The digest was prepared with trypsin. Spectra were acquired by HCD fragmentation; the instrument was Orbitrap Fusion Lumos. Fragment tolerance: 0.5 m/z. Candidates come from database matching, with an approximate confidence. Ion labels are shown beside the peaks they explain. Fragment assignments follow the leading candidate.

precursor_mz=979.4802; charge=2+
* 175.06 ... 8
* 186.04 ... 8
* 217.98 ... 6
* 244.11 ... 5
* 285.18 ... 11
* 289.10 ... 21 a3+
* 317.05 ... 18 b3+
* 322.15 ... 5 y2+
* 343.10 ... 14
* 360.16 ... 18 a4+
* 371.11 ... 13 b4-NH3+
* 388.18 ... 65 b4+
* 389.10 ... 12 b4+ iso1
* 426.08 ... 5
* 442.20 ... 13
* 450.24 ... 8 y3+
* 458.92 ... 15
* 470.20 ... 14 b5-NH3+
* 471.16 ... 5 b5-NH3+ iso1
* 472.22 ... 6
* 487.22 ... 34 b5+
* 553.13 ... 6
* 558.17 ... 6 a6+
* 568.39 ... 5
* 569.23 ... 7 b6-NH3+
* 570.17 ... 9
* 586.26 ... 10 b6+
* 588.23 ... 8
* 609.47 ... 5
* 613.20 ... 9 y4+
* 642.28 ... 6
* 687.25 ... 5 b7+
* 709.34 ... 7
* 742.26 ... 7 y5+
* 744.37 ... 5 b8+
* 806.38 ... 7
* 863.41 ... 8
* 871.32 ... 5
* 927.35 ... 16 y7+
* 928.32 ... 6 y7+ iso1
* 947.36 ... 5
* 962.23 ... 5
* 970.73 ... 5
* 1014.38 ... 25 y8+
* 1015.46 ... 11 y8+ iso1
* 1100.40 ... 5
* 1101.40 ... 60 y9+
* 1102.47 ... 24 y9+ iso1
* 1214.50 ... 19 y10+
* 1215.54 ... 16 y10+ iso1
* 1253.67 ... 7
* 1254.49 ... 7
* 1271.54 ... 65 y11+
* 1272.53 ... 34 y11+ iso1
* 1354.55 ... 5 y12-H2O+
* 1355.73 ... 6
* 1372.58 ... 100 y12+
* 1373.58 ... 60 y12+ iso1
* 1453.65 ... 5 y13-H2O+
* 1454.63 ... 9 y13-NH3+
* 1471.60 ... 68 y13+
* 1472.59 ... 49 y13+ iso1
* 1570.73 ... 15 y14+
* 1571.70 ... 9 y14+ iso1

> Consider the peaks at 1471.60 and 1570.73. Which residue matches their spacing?
A residue mass of 99.07, that of valine (V), matches the observed gap of 99.13.

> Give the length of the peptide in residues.
18 amino acid residues.

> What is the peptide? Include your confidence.
VCNAVVTGLSSGQEYQFR
Probability: 0.99

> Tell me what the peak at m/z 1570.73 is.
m/z 1570.73 = y14+; the last 14 residues (VVTGLSSGQEYQFR), charge 1+.